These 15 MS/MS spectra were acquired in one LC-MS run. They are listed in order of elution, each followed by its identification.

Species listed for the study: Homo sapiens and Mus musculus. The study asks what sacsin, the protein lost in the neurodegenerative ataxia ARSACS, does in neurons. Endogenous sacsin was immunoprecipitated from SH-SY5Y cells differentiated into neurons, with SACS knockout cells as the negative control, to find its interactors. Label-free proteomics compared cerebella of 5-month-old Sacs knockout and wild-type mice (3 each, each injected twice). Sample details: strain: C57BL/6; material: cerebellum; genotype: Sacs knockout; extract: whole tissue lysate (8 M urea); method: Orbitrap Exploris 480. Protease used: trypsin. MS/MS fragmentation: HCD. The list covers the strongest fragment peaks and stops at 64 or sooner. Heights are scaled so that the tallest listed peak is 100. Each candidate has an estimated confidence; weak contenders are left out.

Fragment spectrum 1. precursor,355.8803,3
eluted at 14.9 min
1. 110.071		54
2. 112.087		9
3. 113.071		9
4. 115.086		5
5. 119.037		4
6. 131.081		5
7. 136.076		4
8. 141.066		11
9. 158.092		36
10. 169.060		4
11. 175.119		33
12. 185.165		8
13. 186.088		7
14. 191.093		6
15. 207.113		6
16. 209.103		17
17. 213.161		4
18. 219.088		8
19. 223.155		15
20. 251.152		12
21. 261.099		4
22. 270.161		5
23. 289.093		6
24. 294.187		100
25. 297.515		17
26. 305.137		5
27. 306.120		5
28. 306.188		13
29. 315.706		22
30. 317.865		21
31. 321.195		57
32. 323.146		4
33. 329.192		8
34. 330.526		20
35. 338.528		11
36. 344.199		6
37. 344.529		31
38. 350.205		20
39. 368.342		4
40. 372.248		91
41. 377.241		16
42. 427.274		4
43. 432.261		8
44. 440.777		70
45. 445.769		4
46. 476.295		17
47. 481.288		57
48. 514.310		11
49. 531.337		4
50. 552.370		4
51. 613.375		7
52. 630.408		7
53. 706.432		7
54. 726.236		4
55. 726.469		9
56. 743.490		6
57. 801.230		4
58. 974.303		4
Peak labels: 175.119 [y1] | 531.337 [y4] | 630.408 [y5] | 315.706 [y5++] | 743.490 [y6] | 372.248 [y6++] | 440.777 [y7++] | 294.187 [y7+++] | 476.295 [y8++] | 317.865 [y8+++] | 186.088 [b2] | 323.146 [b3] | 427.274 [y3-NH3] | 514.310 [y4-NH3] | 613.375 [y5-NH3] | 432.261 [y7-NH3++] | 169.060 [b2-NH3] | 305.137 [b3-H2O] | 306.120 [b3-NH3] | 158.092 [a2] | 350.205 [prec-NH3+++] | 185.165 [LV-CO internal] | 209.103 [AH internal] | 213.161 [LV internal] | 223.155 [HL-CO internal] | 251.152 [HL internal] | 110.071 [Imm-H] | 112.087 [Imm-R-NH3]
Best match: NAHLVSLRR (99%)
Formula: C45H80N18O12 | Calculated monoisotopic mass: 1064.6203 Da | Bonds covered: 6 of 8 | Species: Mus musculus | Neutral mass: 1064.619 Da

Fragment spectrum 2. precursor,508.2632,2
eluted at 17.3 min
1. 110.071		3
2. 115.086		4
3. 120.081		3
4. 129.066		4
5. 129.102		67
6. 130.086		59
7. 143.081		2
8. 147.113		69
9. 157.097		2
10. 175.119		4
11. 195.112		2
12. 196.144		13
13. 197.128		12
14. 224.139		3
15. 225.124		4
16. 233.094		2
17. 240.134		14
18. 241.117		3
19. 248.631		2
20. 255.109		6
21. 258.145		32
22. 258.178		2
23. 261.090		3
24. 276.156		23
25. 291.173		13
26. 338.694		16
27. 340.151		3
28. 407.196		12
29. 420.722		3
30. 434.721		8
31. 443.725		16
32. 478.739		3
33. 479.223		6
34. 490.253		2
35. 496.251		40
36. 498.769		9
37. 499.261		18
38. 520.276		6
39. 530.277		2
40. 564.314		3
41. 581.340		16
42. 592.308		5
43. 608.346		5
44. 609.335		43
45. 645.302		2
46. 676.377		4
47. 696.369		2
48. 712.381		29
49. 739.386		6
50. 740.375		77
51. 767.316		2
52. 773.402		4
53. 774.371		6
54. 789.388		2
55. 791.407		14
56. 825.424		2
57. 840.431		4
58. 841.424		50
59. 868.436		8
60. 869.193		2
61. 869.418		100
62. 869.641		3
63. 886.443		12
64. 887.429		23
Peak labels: 147.113 [y1] | 276.156 [y2] | 407.196 [y3] | 520.276 [y4] | 676.377 [y5] | 338.694 [y5++] | 791.407 [y6] | 225.124 [b2] | 340.151 [b3] | 496.251 [b4] | 248.631 [b4++] | 609.335 [b5] | 740.375 [b6] | 869.418 [b7] | 129.102 [y1-H2O] | 130.086 [y1-NH3] | 258.145 [y2-H2O] | 773.402 [y6-H2O] | 479.223 [b4-NH3] | 592.308 [b5-NH3] | 197.128 [a2] | 581.340 [a5] | 712.381 [a6] | 841.424 [a7] | 499.261 [prec-H2O++] | 233.094 [ME-CO internal] | 261.090 [ME internal] | 530.277 [RIME internal]
Best match: [Gln->pyro-Glu]-QIDRIMEK (99%)
Formula: C43H74N12O14S | Calculated monoisotopic mass: 1014.5168 Da | Bonds covered: 6 of 7 | Species: Homo sapiens | Neutral mass: 1014.512 Da

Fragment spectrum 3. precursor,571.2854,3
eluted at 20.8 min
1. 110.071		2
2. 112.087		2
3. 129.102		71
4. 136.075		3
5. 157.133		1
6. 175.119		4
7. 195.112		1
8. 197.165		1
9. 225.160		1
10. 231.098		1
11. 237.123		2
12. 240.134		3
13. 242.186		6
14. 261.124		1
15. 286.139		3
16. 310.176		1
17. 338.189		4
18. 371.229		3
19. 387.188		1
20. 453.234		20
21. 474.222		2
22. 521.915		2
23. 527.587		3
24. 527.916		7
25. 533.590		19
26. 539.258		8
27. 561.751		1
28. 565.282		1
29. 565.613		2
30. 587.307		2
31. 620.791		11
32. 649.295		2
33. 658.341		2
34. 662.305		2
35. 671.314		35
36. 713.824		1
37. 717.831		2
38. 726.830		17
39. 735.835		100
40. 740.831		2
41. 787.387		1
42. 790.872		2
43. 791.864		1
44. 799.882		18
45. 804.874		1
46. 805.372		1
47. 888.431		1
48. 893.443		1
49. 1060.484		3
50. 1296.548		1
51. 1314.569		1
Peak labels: 175.119 [y1] | 338.189 [y5++] | 453.234 [y7++] | 539.258 [y9++] | 620.791 [y10++] | 671.314 [y11++] | 735.835 [y12++] | 799.882 [y13++] | 533.590 [y13+++] | 242.186 [b2] | 371.229 [b3] | 474.222 [y3-NH3] | 587.307 [y4-NH3] | 658.341 [y5-NH3] | 787.387 [y6-NH3] | 888.431 [y7-NH3] | 1060.484 [y9-NH3] | 662.305 [y11-H2O++] | 726.830 [y12-H2O++] | 790.872 [y13-H2O++] | 225.160 [b2-NH3] | 565.282 [prec-H2O+++] | 565.613 [prec-NH3+++] | 231.098 [ET internal] | 112.087 [Imm-R-NH3] | 136.075 [Imm-Y]
Best match: IKETYGDTEAIC[Carbamidomethyl]RR (99%)
Formula: C71H118N22O25S | Calculated monoisotopic mass: 1710.8359 Da | Bonds covered: 8 of 13 | Neutral mass: 1710.834 Da

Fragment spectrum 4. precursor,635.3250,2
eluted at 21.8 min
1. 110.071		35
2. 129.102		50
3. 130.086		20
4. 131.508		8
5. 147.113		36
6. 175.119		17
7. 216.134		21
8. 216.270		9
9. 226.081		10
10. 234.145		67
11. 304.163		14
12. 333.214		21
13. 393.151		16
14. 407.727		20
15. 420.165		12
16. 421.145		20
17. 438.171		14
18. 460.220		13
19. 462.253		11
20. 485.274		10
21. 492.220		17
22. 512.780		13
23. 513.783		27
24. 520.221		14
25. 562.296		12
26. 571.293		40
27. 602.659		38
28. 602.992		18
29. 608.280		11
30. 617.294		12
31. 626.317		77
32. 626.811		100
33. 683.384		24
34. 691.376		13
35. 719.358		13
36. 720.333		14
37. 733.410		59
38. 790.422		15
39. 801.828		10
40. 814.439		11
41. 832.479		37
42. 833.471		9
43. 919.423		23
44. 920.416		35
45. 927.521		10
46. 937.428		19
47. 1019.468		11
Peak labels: 147.113 [y1] | 234.145 [y2] | 333.214 [y3] | 462.253 [y4] | 733.410 [y7] | 832.479 [y8] | 485.274 [y9++] | 513.783 [y10++] | 571.293 [y11++] | 438.171 [b4] | 937.428 [b9] | 129.102 [y1-H2O] | 130.086 [y1-NH3] | 216.134 [y2-H2O] | 562.296 [y11-H2O++] | 226.081 [b2-H2O] | 420.165 [b4-H2O] | 421.145 [b4-NH3] | 520.221 [b5-NH3] | 719.358 [b7-H2O] | 720.333 [b7-NH3] | 919.423 [b9-H2O] | 920.416 [b9-NH3] | 460.220 [b9-H2O++] | 1019.468 [b10-NH3] | 626.317 [prec-H2O++] | 626.811 [prec-NH3++] | 110.071 [Imm-H]
Best match: QDGHVSLAEVSK (99%)
Formula: C53H88N16O20 | Calculated monoisotopic mass: 1268.6361 Da | Bonds covered: 9 of 11 | Species: Mus musculus | Neutral mass: 1268.635 Da

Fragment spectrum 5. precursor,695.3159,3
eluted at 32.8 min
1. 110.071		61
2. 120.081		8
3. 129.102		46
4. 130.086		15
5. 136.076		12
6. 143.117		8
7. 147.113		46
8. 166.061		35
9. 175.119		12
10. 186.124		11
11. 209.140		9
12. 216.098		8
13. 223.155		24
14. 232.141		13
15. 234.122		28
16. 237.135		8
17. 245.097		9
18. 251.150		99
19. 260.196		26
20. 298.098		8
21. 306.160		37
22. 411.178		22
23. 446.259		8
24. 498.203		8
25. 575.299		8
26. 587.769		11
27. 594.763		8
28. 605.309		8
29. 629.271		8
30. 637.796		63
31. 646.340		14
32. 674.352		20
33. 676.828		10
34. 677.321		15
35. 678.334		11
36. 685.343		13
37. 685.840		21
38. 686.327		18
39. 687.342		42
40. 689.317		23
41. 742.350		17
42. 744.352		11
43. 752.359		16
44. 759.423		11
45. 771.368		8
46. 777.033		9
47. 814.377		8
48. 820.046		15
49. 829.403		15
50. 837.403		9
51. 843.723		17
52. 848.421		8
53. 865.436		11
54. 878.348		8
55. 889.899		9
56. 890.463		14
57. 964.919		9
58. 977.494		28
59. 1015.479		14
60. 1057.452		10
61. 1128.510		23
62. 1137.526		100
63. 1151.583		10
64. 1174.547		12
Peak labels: 175.119 [y1] | 306.160 [y2] | 605.309 [y5] | 829.403 [y7] | 587.769 [y10++] | 744.352 [y13++] | 837.403 [y15++] | 498.203 [b5] | 889.899 [b17++] | 678.334 [b7-H2O] | 689.317 [prec-H2O+++] | 110.071 [Imm-H]
Best match: ESGHSVVVDSEESHLADMR (90%)
Formula: C84H134N26O34S | Calculated monoisotopic mass: 2082.9276 Da | Bonds covered: 8 of 18 | Species: Mus musculus | Neutral mass: 2082.926 Da

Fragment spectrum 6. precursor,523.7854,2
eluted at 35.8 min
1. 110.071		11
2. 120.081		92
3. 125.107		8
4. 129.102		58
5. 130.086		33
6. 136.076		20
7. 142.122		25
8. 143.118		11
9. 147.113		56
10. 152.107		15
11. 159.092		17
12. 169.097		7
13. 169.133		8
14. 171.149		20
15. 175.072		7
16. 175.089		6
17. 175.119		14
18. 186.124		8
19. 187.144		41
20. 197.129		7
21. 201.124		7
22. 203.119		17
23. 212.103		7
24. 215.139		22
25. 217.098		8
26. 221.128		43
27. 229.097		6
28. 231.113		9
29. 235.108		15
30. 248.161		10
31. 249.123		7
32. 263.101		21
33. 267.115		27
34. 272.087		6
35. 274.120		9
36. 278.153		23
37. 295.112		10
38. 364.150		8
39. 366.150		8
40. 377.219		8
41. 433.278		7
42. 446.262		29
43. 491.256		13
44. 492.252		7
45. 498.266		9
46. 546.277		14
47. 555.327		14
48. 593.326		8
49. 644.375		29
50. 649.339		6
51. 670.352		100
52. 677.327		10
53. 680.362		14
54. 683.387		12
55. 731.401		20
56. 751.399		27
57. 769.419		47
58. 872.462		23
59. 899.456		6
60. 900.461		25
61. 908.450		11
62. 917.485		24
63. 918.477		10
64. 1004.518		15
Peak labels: 147.113 [y1] | 278.153 [y2] | 377.219 [y3] | 492.252 [y4] | 555.327 [b5] | 670.352 [b6] | 769.419 [b7] | 900.461 [b8] | 129.102 [y1-H2O] | 130.086 [y1-NH3] | 872.462 [y8-H2O]
Best match: RGIIDDVMK (99%)
Formula: C44H79N13O14S | Calculated monoisotopic mass: 1045.5590 Da | Bonds covered: 4 of 8 | Neutral mass: 1045.556 Da
Looks chimeric with: M[Oxidation]FASFPTTK (2+, m/z 523.25): 248.161 [y2] | 295.112 [b2] | 366.150 [b3] | 446.262 [y4] | 593.326 [y5] | 680.362 [y6] | 751.399 [y7]

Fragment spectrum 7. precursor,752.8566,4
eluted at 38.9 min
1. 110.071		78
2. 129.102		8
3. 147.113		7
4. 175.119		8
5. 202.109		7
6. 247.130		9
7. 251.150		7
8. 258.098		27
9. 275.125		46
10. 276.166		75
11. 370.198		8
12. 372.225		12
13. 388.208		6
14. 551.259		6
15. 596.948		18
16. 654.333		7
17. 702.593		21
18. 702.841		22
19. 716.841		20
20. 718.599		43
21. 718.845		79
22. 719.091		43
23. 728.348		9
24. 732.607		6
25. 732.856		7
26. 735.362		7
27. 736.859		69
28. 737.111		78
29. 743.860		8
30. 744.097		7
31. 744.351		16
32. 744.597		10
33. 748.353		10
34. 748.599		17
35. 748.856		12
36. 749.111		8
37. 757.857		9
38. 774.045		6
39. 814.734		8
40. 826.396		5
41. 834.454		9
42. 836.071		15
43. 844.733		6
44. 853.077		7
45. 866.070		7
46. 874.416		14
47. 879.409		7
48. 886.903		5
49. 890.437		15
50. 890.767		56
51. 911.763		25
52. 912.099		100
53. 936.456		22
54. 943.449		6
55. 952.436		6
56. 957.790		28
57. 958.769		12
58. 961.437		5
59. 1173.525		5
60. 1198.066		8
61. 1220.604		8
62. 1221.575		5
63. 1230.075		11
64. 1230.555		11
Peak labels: 175.119 [y1] | 276.166 [y2] | 879.409 [y7] | 1220.604 [y10] | 654.333 [y16+++] | 774.045 [y19+++] | 836.071 [y21+++] | 874.416 [y22+++] | 912.099 [y23+++] | 957.790 [y24+++] | 718.599 [y24++++] | 275.125 [b2] | 388.208 [b3] | 596.948 [b15+++] | 911.763 [b23+++] | 370.198 [b3-H2O] | 247.130 [a2] | 736.859 [prec-CH4SO++++] | 748.353 [prec-H2O++++] | 748.599 [prec-NH3++++] | 110.071 [Imm-H] | 718.845 [y24++++ M+1] | 719.091 [y24++++ M+2] | 737.111 [prec-CH4SO++++ M+1] | 748.856 [prec-NH3++++ M+1] | 749.111 [prec-NH3++++ M+2]
Best match: HHLDGETEEERIRADIVENQVM[Oxidation]DTR (90%)
Formula: C122H198N40O47S | Calculated monoisotopic mass: 3007.4054 Da | Bonds covered: 10 of 24 | Species: Mus musculus | Neutral mass: 3007.397 Da

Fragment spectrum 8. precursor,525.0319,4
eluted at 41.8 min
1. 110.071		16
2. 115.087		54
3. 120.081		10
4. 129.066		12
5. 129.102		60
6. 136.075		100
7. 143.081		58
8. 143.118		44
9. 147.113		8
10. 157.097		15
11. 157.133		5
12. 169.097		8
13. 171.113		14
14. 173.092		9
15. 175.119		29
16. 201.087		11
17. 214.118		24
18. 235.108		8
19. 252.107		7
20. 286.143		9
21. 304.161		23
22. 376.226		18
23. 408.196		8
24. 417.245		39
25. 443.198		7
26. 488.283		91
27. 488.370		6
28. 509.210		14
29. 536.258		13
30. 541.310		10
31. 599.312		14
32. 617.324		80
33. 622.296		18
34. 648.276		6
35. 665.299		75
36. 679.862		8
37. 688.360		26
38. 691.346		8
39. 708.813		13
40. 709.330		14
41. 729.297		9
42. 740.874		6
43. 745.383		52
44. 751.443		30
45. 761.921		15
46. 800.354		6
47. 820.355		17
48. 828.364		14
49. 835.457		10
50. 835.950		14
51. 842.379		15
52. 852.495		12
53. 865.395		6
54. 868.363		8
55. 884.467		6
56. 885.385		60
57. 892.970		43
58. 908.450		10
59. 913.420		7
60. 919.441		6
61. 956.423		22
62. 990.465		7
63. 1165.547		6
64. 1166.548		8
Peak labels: 147.113 [y1] | 541.310 [y5] | 751.443 [y7] | 376.226 [y7++] | 852.495 [y8] | 761.921 [y14++] | 835.457 [y15++] | 892.970 [y16++] | 143.081 [b2] | 214.118 [b3] | 129.102 [y1-H2O] | 115.087 [a2] | 110.071 [Imm-H] | 120.081 [Imm-F]
Best match: AAAVDFTARNDITPLHVASK (90%)
Formula: C92H149N27O29 | Calculated monoisotopic mass: 2096.1015 Da | Bonds covered: 9 of 19 | Neutral mass: 2096.098 Da

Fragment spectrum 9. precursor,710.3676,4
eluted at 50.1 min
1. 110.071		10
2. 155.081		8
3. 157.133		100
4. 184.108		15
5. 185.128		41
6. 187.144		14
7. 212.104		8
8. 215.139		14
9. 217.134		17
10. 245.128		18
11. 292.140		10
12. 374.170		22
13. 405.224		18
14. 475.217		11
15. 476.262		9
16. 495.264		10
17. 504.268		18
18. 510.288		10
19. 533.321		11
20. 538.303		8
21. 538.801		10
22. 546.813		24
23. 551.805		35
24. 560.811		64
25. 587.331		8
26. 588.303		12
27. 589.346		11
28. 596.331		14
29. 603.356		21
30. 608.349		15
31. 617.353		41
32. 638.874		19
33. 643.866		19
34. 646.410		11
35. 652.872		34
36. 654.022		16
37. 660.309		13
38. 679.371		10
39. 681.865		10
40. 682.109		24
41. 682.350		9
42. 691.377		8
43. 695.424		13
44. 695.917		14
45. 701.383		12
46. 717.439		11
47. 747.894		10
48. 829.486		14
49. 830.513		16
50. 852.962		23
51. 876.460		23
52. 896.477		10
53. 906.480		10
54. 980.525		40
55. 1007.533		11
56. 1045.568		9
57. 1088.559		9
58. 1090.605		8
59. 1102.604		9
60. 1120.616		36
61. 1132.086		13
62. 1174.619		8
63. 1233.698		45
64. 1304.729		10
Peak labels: 660.309 [y6] | 679.371 [y12++] | 747.894 [y13++] | 852.962 [y15++] | 896.477 [y16++] | 980.525 [y18++] | 654.022 [y18+++] | 1088.559 [y20++] | 1132.086 [y21++] | 876.460 [y25+++] | 212.104 [b2] | 184.108 [a2] | 110.071 [Imm-H]
Best match: NPPGPISSEPASPLHTIVIRDPDAAMR (90%)
Formula: C123H200N36O39S | Calculated monoisotopic mass: 2837.4494 Da | Bonds covered: 9 of 26 | Species: Mus musculus | Neutral mass: 2837.441 Da

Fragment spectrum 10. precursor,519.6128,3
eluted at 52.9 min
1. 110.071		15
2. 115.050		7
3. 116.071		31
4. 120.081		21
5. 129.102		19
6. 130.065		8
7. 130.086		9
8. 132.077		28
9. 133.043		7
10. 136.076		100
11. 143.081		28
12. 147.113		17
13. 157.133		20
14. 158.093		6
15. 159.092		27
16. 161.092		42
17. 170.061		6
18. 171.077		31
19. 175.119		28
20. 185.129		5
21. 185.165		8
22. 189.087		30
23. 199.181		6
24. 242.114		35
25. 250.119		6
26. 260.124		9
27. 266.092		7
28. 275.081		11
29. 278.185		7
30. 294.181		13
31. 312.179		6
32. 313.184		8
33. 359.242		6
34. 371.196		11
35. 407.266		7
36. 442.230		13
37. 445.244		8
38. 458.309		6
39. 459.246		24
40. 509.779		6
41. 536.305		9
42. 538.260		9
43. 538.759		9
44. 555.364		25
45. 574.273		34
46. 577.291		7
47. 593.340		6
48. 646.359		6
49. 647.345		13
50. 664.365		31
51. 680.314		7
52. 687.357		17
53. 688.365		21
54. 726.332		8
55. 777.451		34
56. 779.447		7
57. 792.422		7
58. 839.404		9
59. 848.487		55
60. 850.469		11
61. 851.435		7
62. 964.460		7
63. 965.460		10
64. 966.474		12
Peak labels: 175.119 [y1] | 359.242 [y3] | 458.309 [y4] | 555.364 [y5] | 278.185 [y5++] | 726.332 [b7] | 839.404 [b8] | 158.093 [y1-NH3] | 110.071 [Imm-H] | 136.076 [Imm-Y]
Best match: GAEHMSLLYPVAIR (90%)
Formula: C70H113N19O19S | Calculated monoisotopic mass: 1555.8181 Da | Bonds covered: 6 of 13 | Neutral mass: 1555.817 Da
Looks chimeric with: NC[Carbamidomethyl]WQNYLDFHR (3+, m/z 518.23): 275.081 [b2] | 312.179 [y2] | 459.246 [y3] | 574.273 [y4] | 687.357 [y5] | 964.460 [y7]

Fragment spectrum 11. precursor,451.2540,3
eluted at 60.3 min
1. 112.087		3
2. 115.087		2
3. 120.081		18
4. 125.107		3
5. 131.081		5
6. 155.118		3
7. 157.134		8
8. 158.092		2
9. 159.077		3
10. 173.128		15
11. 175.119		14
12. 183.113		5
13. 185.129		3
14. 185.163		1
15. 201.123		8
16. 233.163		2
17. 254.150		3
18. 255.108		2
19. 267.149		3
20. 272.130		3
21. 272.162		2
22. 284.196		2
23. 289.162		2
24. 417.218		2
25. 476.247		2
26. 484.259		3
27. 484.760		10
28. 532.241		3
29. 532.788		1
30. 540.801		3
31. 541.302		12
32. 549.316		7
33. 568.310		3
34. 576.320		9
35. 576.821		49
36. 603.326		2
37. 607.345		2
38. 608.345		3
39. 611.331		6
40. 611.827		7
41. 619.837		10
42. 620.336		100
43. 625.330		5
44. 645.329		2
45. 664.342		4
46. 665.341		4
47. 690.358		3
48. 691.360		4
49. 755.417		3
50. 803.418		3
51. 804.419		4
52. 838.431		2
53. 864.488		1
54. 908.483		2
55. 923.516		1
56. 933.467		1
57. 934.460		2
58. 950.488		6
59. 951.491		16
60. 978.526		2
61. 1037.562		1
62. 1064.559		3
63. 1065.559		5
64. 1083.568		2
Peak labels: 175.119 [y1] | 289.162 [y2] | 549.316 [y4] | 664.342 [y5] | 484.259 [y7++] | 540.801 [y8++] | 576.320 [y9++] | 619.837 [y10++] | 201.123 [b2] | 272.162 [b3] | 158.092 [y1-NH3] | 803.418 [y6-NH3] | 950.488 [y7-NH3] | 183.113 [b2-H2O] | 254.150 [b3-H2O] | 173.128 [a2] | 112.087 [Imm-R-NH3] | 120.081 [Imm-F]
Best match: LSAIFRDFLNR (99%)
Formula: C62H98N18O16 | Calculated monoisotopic mass: 1350.7408 Da | Bonds covered: 8 of 10 | Neutral mass: 1350.740 Da

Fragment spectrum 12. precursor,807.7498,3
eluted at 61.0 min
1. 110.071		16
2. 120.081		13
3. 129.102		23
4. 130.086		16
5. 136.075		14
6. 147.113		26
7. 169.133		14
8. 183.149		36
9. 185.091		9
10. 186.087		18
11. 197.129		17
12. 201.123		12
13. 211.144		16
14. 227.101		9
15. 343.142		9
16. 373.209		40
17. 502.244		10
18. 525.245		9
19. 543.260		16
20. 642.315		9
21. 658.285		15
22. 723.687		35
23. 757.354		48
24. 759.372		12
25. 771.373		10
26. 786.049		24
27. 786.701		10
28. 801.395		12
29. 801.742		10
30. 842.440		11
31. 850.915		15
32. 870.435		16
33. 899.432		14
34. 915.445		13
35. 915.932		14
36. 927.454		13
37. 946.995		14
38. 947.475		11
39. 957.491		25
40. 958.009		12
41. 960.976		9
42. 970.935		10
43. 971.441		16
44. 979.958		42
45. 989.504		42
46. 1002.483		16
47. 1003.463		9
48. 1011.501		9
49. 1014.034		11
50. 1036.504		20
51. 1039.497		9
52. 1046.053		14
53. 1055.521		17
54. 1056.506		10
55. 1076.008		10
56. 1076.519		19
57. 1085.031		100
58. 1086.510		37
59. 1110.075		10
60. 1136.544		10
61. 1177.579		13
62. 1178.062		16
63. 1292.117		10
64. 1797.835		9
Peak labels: 1039.497 [y8] | 1136.544 [y9] | 960.976 [y15++] | 989.504 [y16++] | 1046.053 [y17++] | 1110.075 [y18++] | 759.372 [y12-NH3++] | 185.091 [b2-H2O] | 757.354 [b7-NH3] | 870.435 [b8-NH3] | 801.742 [prec-H2O+++] | 136.075 [Imm-Y]
Best match: TTQIGC[Carbamidomethyl]LLRLEPNLQAQM[Oxidation]YR (90%)
Formula: C103H173N31O32S2 | Calculated monoisotopic mass: 2420.2304 Da | Bonds covered: 6 of 19 | Neutral mass: 2420.228 Da
Looks chimeric with: VPMNTVDLGQPIEEWRDLQGGEKEEPEK (4+, m/z 806.64): 147.113 [y1] | 197.129 [b2] | 373.209 [y3] | 543.260 [b5] | 927.454 [b9] | 1055.521 [b10]

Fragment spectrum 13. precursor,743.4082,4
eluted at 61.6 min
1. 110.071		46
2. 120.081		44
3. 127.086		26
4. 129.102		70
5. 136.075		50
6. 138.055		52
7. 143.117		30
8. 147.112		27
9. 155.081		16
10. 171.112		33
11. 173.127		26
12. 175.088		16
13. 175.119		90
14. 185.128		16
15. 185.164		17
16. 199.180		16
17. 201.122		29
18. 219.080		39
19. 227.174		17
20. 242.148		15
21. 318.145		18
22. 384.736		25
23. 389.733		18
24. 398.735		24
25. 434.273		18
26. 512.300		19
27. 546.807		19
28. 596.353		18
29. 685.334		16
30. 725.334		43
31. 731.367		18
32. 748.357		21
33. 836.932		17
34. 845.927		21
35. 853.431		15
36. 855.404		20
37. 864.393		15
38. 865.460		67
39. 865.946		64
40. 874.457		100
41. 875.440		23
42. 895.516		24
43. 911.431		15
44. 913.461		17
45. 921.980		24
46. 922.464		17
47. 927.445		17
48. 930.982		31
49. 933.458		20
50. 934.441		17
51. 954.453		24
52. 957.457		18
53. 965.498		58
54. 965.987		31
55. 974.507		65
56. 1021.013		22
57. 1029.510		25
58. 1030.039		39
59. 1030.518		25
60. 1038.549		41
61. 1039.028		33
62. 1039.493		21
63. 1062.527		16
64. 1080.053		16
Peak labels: 175.119 [y1] | 874.457 [y15++] | 930.982 [y16++] | 974.507 [y17++] | 1038.549 [y18++] | 596.353 [b5] | 398.735 [b7++] | 512.300 [b9++] | 836.932 [y14-H2O++] | 865.460 [y15-H2O++] | 865.946 [y15-NH3++] | 921.980 [y16-H2O++] | 965.498 [y17-H2O++] | 965.987 [y17-NH3++] | 1030.039 [y18-NH3++] | 389.733 [b7-H2O++] | 546.807 [b10-H2O++] | 143.117 [IG-CO internal] | 171.112 [IG internal] | 173.127 [VT-CO internal] | 201.122 [VT internal] | 136.075 [Imm-Y]
Best match: RDKPVTVVQSIGTEVIGTLRPDYRDR (90%)
Formula: C128H216N40O41 | Calculated monoisotopic mass: 2969.6047 Da | Bonds covered: 7 of 25 | Neutral mass: 2969.604 Da

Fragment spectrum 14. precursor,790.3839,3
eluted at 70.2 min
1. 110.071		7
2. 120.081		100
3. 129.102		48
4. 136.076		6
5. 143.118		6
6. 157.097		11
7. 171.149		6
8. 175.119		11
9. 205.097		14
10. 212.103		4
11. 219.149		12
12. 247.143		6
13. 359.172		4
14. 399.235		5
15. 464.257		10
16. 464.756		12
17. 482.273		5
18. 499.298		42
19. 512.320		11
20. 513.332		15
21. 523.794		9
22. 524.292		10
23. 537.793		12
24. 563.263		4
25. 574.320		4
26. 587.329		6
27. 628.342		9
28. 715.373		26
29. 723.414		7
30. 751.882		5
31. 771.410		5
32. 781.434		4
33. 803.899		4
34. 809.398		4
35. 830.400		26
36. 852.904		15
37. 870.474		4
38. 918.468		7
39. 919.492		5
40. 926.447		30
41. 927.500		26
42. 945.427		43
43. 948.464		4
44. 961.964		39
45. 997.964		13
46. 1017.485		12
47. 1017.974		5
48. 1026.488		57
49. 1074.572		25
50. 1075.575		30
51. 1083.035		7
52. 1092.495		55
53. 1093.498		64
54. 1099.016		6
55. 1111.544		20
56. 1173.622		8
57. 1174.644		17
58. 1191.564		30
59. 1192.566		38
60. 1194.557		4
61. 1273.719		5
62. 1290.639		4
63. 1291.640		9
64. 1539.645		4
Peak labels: 513.332 [y5] | 781.434 [y7] | 751.882 [y12++] | 809.398 [y13++] | 852.904 [y14++] | 926.447 [y15++] | 961.964 [y16++] | 1026.488 [y17++] | 1083.035 [y18++] | 1111.544 [y19++] | 205.097 [b2] | 129.102 [y1-H2O] | 1017.485 [y17-H2O++] | 1017.974 [y17-NH3++] | 110.071 [Imm-H] | 120.081 [Imm-F] | 136.076 [Imm-Y]
Best match: FGIEAFSDC[Carbamidomethyl]LRYEMHPLGVK (99%)
Formula: C107H161N27O30S2 | Calculated monoisotopic mass: 2368.1344 Da | Bonds covered: 10 of 19 | Species: Mus musculus | Neutral mass: 2368.130 Da

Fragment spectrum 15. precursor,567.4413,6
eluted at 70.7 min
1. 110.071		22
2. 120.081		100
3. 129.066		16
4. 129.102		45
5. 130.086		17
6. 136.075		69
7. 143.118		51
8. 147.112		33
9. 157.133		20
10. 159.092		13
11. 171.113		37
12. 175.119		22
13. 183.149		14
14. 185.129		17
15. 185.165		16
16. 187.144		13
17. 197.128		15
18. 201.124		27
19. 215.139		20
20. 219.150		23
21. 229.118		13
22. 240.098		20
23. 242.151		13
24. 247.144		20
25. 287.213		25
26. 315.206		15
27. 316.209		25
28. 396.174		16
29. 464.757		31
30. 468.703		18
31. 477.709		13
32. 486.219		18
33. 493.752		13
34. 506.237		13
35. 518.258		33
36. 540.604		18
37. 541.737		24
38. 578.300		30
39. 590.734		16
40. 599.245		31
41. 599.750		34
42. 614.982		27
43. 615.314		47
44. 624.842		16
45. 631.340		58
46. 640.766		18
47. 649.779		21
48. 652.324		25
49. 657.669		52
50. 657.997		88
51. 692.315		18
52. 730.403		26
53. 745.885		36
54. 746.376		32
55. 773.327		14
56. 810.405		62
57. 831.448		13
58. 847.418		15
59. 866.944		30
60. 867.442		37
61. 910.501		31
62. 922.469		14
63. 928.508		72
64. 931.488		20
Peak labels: 175.119 [y1] | 506.237 [y4] | 692.315 [y5] | 745.885 [y12++] | 810.405 [y13++] | 540.604 [y13+++] | 866.944 [y14++] | 578.300 [y14+++] | 396.174 [b7++] | 477.709 [b8++] | 541.737 [b9++] | 599.245 [b10++] | 649.779 [b11++] | 922.469 [y15-NH3++] | 773.327 [b7-H2O] | 468.703 [b8-H2O++] | 590.734 [b10-NH3++] | 640.766 [b11-H2O++] | 486.219 [LENE internal] | 110.071 [Imm-H] | 136.075 [Imm-Y] | 159.092 [Imm-W] | 599.750 [b10++ M+1] | 867.442 [y14++ M+1]
Best match: HNHDLSSYQDTIQQLENELRGTKWEMAR (90%)
Formula: C144H223N45O49S | Calculated monoisotopic mass: 3398.6062 Da | Bonds covered: 11 of 27 | Neutral mass: 3398.604 Da